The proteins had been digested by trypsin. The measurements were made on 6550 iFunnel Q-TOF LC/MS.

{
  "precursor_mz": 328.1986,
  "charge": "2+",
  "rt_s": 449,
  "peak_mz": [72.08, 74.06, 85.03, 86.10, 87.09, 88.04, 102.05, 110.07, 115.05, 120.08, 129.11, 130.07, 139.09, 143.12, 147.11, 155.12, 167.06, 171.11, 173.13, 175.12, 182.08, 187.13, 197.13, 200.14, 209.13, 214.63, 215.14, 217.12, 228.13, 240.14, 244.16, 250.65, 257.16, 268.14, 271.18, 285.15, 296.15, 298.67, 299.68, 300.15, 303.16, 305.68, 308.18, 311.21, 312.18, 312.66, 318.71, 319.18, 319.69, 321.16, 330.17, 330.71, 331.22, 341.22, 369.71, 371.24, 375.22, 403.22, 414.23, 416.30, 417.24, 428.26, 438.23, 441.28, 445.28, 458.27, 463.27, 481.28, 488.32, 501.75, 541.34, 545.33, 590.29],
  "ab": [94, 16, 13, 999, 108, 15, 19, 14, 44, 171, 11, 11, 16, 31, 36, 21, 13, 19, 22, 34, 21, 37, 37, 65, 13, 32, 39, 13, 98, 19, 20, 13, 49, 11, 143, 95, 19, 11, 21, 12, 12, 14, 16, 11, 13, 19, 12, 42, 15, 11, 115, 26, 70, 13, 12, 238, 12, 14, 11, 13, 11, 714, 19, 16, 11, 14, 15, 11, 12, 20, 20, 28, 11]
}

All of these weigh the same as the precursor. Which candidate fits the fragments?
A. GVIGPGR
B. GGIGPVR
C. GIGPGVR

B, namely GGIGPVR. Matches (b and y ions) = 3 for A, 11 for B and 7 for C.

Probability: 90%
Interpreted peaks:
72.08 → immonium V
86.10 → immonium L/I
115.05 → b2
143.12 → internal GI-CO
171.11 → internal GI
175.12 → y1
197.13 → internal PV
200.14 → a3
214.63 → y4²⁺
228.13 → b3
257.16 → y2-NH3
271.18 → y5²⁺
285.15 → b4
299.68 → y6²⁺
371.24 → y3
428.26 → y4
463.27 → b6-H2O
481.28 → b6
541.34 → y5